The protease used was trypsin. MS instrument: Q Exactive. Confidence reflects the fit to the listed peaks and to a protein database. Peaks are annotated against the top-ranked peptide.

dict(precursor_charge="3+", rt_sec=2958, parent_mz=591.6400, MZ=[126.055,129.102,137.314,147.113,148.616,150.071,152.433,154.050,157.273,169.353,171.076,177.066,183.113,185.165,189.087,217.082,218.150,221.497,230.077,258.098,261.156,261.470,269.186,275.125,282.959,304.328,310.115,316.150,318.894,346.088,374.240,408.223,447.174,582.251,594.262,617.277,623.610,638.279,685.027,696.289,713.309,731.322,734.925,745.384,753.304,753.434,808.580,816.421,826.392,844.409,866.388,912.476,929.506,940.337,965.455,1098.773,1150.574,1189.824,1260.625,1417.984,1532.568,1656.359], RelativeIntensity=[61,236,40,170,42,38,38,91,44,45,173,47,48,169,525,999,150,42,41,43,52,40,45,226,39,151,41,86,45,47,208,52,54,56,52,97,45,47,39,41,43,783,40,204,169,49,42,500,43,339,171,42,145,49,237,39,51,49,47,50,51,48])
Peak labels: 129.102 y1-H2O, 147.113 y1, 218.150 y2, 275.125 b2, 310.115 int. HGD, 374.240 y4, 447.174 b4, 617.277 b6, 713.309 b7-H2O, 731.322 b7, 745.384 y7, 816.421 y8, 826.392 b8-H2O, 844.409 b8, 912.476 y9-NH3, 929.506 y9
Peptide candidates: {"HHGDLGNIIANEQGVAK": "confident"}
Chemical formula: C75H121N25O25 | Theoretical neutral mass: 1771.8965 Da | Backbone bonds with an ion: 10 of 16 | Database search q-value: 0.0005 | Specificity: one end was not made by the enzyme | Order not fixed by the main ion series: G3-D4, L5-G6, N11-Q13, G14-V15